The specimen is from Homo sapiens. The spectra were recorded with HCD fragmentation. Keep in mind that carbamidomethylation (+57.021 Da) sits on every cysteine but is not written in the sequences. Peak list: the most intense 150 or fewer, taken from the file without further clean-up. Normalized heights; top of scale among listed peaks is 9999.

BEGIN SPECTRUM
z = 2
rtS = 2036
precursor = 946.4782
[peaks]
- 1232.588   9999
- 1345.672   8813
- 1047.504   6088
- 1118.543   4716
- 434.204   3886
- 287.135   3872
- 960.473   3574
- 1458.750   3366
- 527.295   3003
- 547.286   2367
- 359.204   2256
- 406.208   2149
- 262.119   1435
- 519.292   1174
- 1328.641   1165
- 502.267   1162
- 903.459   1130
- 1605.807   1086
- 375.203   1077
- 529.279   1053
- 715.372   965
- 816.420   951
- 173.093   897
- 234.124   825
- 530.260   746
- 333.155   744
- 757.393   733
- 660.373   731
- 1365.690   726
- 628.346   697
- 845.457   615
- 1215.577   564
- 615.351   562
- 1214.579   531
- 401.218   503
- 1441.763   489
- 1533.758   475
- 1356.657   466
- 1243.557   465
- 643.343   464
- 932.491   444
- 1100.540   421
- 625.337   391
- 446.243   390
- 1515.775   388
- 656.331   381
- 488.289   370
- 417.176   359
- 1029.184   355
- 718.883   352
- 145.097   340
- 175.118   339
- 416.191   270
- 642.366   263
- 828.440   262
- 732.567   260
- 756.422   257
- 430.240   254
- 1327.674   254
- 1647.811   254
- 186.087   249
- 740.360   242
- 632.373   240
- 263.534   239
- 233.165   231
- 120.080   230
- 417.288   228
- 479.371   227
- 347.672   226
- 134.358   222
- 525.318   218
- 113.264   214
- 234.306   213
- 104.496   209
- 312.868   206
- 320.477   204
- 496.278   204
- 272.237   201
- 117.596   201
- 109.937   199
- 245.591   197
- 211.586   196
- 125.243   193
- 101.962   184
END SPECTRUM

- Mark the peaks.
  * 175.118 = y1
* 359.204 = y3
* 430.240 = y4
* 527.295 = y5
* 628.346 = y6
* 715.372 = y7
* 816.420 = y8
* 903.459 = y9
* 960.473 = y10
* 1047.504 = y11
* 1118.543 = y12
* 1232.588 = y13
* 1345.672 = y14
* 1458.750 = y15
* 1605.807 = y16
* 173.093 = b2
* 287.135 = b3
* 434.204 = b4
* 547.286 = b5
* 660.373 = b6
* 845.457 = b8
* 932.491 = b9
* 1533.758 = b16
* 1100.540 = y12-H2O
* 1214.579 = y13-H2O
* 1215.577 = y13-NH3
* 1327.674 = y14-H2O
* 1328.641 = y14-NH3
* 416.191 = b4-H2O
* 417.176 = b4-NH3
* 529.279 = b5-H2O
* 530.260 = b5-NH3
* 642.366 = b6-H2O
* 643.343 = b6-NH3
* 757.393 = b7-NH3
* 828.440 = b8-NH3
* 145.097 = a2
* 406.208 = a4
* 519.292 = a5
* 632.373 = a6
* 186.087 = AN internal
* 234.124 = NF-CO internal
* 262.119 = NF internal
* 333.155 = ANF internal
* 375.203 = NFL internal
* 446.243 = ANFL internal
* 488.289 = NFLL internal
* 120.080 = immonium F

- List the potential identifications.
  TANFLLNASGSTSTPAPSR (0.99)

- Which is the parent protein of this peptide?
  ATP-citrate synthase (ACLY, P53396), residues 434 to 452.

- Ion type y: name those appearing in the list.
  y1, y3, y4, y5, y6, y7, y8, y9, y10, y11, y12, y13, y14, y15 and y16.

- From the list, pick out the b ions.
  b2, b3, b4, b5, b6, b8, b9 and b16.

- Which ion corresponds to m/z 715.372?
  m/z 715.372 is y7: the last 7 residues (STPAPSR), charge 1+.